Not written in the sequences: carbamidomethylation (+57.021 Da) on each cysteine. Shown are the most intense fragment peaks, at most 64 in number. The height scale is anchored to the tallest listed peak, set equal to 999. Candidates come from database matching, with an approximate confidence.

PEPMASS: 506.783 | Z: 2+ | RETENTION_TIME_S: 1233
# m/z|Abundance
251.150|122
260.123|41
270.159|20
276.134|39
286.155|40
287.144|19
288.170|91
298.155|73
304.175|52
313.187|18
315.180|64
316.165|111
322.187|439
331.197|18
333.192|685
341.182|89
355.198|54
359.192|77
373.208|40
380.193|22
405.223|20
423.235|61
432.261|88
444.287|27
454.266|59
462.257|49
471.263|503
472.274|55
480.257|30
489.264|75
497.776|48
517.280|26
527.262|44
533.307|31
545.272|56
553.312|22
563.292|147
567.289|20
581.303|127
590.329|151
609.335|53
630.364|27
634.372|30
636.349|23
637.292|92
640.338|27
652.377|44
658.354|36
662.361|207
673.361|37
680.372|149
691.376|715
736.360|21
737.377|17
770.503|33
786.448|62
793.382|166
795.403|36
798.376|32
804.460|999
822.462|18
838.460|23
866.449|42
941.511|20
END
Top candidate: AHITGTVWK - very strong
Modifications: none
Molecular formula: C47H73N13O12
Bonds covered: 8 of 8
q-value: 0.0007
Protein match: Acetyl-CoA carboxylase biotin carboxyl carrier protein subunit (BHS09_27985, Q1A7N3)
Protein positions: 6-14
Measured neutral mass: 1011.551 Da
Cleavage: one end was not made by the enzyme
Order taken from the database: none
Interpreted peaks: 804.460: y7; 691.376: y6; 333.192: y2; 471.263: y8^2; 322.187: b3; 662.361: b7-H2O; 590.329: y5; 680.372: b7; 563.292: b6-H2O; 581.303: b6; 251.150: int HI; 316.165: y2-NH3; 432.261: y3; 359.192: int TGTV; 315.180: y2-H2O; 786.448: y7-H2O; 423.235: b4; 304.175: b3-H2O; 462.257: y8-H2O^2; 497.776: prec-H2O^2; 652.377: a7; 866.449: b8; 260.123: int TGT; 373.208: int ITGT; 286.155: int VW; 673.361: y6-H2O; 533.307: y4; 480.257: b5; 838.460: a8; 553.312: a6; 405.223: b4-H2O; 941.511: y8

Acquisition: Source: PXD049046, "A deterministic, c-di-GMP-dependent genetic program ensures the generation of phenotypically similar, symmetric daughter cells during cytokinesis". In terms of species, the sample is from Myxococcus xanthus. Conditions of this sample: material: cells; treatment: biotin 100 µM and cephalexin 35 µg/ml; time: 4 h; medium: 1% CTT liquid medium; extract: streptavidin enrichment of biotinylated proteins, on-bead tryptic digest. The digest was prepared with trypsin. Acquired on Orbitrap Exploris 480 with HCD.